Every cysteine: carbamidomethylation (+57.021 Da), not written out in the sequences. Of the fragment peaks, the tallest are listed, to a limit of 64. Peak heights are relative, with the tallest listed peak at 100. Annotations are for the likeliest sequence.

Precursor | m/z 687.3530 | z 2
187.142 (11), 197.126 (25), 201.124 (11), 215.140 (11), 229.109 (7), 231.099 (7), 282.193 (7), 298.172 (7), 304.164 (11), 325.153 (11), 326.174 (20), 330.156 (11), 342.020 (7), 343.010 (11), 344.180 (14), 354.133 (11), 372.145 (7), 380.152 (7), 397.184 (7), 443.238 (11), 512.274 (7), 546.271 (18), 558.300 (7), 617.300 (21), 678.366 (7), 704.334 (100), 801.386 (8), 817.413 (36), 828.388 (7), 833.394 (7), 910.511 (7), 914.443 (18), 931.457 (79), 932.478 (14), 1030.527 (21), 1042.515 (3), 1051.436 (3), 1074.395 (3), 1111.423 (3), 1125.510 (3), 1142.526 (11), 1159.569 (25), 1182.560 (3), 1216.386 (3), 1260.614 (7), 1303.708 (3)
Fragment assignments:
  187.142 a2
  197.126 b2-H2O
  201.124 internal LS
  215.140 b2
  231.099 internal TE
  304.164 y2
  326.174 b3-H2O
  344.180 b3
  546.271 y4
  617.300 y5
  704.334 y6
  817.413 y7
  914.443 y8-NH3
  931.457 y8
  1030.527 y9
  1142.526 y10-NH3
  1159.569 y10
  1182.560 b11-NH3
  1260.614 y11
Candidate sequences:
- ITEVNLSANQER (99%)
Intensity explained: 70% | Backbone bonds with an ion: 9 of 11 | From protein: Alpha-mannosidase (LOC101490825, A0A1S2YA36) | Neutral mass: 1372.691 Da | Residues whose order the peaks leave open: N9-Q10, E11-R12

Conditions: This one is from Cicer arietinum. Phosphoproteome study of chickpea seeds across three sequential developmental phases (nutrient synthesis, accumulation and utilization), spanning the photoheterotrophic developing seed to mature and germinating seeds. TiO2-enriched phosphopeptides from each phase were analysed in triplicate. enzyme=trypsin. MS/MS acquired on TripleTOF 6600.